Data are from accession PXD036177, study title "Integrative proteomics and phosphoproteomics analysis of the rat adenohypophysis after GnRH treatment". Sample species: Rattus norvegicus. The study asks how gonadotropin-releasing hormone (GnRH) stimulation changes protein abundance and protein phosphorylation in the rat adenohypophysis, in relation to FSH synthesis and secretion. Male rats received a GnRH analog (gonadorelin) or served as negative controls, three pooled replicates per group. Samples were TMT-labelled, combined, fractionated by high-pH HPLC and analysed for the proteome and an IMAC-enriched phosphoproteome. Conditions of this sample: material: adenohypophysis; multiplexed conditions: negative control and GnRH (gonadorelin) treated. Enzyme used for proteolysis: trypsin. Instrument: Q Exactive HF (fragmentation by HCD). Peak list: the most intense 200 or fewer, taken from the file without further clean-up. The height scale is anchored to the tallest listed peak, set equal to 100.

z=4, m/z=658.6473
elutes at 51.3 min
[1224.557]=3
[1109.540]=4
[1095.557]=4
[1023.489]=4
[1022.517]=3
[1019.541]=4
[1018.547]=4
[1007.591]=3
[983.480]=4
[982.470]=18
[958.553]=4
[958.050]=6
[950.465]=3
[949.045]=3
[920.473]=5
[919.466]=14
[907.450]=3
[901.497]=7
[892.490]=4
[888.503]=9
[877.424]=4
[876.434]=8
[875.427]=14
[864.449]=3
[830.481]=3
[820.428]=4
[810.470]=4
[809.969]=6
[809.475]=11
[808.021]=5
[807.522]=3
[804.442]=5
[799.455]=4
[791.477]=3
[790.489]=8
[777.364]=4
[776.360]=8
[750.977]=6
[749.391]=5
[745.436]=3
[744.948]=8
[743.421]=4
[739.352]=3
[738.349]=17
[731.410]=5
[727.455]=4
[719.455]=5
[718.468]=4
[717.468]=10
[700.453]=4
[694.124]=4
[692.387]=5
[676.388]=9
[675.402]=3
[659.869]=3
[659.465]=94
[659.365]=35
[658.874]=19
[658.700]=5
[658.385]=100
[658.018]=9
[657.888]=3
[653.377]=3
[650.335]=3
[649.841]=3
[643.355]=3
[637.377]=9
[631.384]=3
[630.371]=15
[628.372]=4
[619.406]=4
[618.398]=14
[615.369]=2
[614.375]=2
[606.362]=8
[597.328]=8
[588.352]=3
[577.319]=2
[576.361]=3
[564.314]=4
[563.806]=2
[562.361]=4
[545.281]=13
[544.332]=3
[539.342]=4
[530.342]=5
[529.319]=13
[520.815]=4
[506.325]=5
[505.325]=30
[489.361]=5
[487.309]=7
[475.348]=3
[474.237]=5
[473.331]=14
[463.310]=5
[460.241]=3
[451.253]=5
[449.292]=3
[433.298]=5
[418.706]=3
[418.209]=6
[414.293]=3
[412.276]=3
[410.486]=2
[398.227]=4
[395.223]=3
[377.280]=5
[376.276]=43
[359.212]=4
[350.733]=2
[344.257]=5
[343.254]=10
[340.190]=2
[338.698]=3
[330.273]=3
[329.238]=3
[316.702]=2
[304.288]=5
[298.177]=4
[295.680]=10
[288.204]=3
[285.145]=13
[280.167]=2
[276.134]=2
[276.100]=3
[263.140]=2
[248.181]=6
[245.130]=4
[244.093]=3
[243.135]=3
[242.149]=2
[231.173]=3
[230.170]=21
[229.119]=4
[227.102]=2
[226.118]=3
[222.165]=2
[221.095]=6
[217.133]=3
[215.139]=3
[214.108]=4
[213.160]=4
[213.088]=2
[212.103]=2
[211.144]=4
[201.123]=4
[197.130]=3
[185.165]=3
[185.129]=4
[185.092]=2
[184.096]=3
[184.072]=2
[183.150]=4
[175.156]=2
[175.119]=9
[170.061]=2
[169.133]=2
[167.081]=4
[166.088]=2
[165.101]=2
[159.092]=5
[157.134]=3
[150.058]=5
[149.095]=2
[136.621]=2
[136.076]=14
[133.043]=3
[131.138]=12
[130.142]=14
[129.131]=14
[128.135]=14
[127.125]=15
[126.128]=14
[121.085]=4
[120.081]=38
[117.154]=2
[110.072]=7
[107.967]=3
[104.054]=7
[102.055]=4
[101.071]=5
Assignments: 376.276 = y1; 505.325 = y2; 618.398 = y3; 717.468 = y4; 750.977 = y9^2; 807.522 = y10^2; 343.254 = b1; 414.293 = b2; 529.319 = b3; 676.388 = b4; 804.442 = b5; 919.466 = b6; 1018.547 = b7; 744.948 = b9^2; 809.475 = b10^2; 901.497 = b12^2; 958.050 = b13^2; 1007.591 = b14^2; 487.309 = y2-H2O; 700.453 = y4-NH3; 350.733 = y4-NH3^2; 892.490 = b12-H2O^2; 949.045 = b13-H2O^2; 280.167 = internal PSI-H2O; 298.177 = internal PSI; 101.071 = imm Q; 102.055 = imm E; 120.081 = imm F; 230.170 = tag ion; 126.128 = reporter ion; 127.125 = reporter ion; 128.135 = reporter ion; 129.131 = reporter ion; 130.142 = reporter ion; 131.138 = reporter ion; 121.085 = imm F M+1; 231.173 = tag ion M+1; 344.257 = b1 M+1; 377.280 = y1 M+1; 506.325 = y2 M+1; 619.406 = y3 M+1; 718.468 = y4 M+1; 808.021 = y10^2 M+1; 920.473 = b6 M+1; 958.553 = b13^2 M+1
Sequence: (tmt)-IADFQDVLK(tmt)EPSIVLEK(tmt), 99%
Error: +3.7 ppm
Share of listed intensity explained: 33%
Bond coverage: 15 of 16
Observed mass: 2630.560 Da
Stretches of unproven order: P11-S12